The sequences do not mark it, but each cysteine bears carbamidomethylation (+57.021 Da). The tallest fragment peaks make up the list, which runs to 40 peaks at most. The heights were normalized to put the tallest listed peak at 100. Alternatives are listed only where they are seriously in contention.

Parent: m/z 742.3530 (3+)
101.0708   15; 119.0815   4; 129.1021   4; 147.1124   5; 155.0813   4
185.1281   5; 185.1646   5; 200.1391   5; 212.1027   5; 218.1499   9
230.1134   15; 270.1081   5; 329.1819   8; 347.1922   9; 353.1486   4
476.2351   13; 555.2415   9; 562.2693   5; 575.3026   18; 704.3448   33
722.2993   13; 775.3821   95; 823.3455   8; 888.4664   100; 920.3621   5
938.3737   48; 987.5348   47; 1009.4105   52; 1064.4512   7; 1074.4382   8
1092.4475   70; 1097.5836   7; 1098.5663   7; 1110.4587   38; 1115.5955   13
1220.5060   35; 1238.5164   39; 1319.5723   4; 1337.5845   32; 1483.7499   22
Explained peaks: 147.1124 -> y1, 218.1499 -> y2, 347.1922 -> y3, 476.2351 -> y4, 575.3026 -> y5, 704.3448 -> y6, 775.3821 -> y7, 888.4664 -> y8, 987.5348 -> y9, 1115.5955 -> y10, 562.2693 -> b5, 722.2993 -> b6, 823.3455 -> b7, 938.3737 -> b8, 1009.4105 -> b9, 1110.4587 -> b10, 1238.5164 -> b11, 1337.5845 -> b12, 129.1021 -> y1-H2O, 200.1391 -> y2-H2O, 329.1819 -> y3-H2O, 1097.5836 -> y10-H2O, 1098.5663 -> y10-NH3, 920.3621 -> b8-H2O, 1092.4475 -> b10-H2O, 1220.5060 -> b11-H2O, 1319.5723 -> b12-H2O, 185.1281 -> internal LA, 212.1027 -> internal TQ-H2O, 230.1134 -> internal TQ, 101.0708 -> Q immonium
Top candidate: LPM(ox)FGCTDATQVLAEVEEAK (confidence 0.70); PLM(ox)FGCTDATQVLAEVEEAK (confidence 0.30)

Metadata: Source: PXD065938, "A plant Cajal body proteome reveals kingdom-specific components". This one is from Nicotiana benthamiana. Conditions of this sample: material: leaf nuclear fractions and isolated Cajal bodies; extract: fluorescence-activated sorted nuclei and particles, crosslink reversed; method: label-free, Orbitrap Exploris 480, top20 HCD; pooled peak list. Enzyme: trypsin. Multiply charged fragments may be listed at their singly charged m/z, since the data were charge-deconvoluted.